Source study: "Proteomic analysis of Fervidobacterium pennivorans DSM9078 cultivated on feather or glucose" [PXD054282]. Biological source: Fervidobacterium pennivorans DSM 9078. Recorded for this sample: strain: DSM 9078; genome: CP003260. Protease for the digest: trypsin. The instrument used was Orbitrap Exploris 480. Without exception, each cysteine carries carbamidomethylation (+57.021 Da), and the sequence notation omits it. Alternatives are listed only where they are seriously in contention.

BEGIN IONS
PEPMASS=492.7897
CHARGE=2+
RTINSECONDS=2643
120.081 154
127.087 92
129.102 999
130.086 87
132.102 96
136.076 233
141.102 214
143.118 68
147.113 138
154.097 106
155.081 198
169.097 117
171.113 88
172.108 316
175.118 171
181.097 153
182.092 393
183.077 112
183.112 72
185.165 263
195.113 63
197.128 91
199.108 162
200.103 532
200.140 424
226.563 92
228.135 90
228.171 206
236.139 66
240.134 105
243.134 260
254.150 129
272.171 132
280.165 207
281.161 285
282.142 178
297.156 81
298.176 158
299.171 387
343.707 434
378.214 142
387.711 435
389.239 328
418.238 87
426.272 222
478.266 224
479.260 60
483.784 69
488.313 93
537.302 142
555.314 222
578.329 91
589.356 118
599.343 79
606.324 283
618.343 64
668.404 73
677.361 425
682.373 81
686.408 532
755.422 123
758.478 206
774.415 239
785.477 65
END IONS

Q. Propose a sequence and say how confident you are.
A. QAVPTVKEL
Assignment confidence: confident, 99%

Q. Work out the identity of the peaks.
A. y1 (132.102) | a2 (172.108) | b2-H2O (182.092) | b2-NH3 (183.077) | b2 (200.103) | y2-H2O (243.134) | int VPT-H2O (280.165) | b3-H2O (281.161) | b3-NH3 (282.142) | int VPT (298.176) | b3 (299.171) | y6++ (343.707) | b4-H2O (378.214) | y3 (389.239) | b8-H2O++ (418.238) | int PTVK (426.272) | b5-H2O (479.260) | precursor-H2O++ (483.784) | y4 (488.313) | int PTVKE (555.314) | b6-H2O (578.329) | y5 (589.356) | y6-H2O (668.404) | y6 (686.408) | y7 (785.477)

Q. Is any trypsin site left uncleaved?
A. 1, C-terminal to K7.

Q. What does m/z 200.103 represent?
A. The m/z 200.103 peak is b2, meaning the first 2 residues (QA), charge 1+.

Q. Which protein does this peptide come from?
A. L-lysine 2,3-aminomutase (Ferpe_0541, H9UAY6), residues 81 to 89.

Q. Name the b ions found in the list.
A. b2 and b3.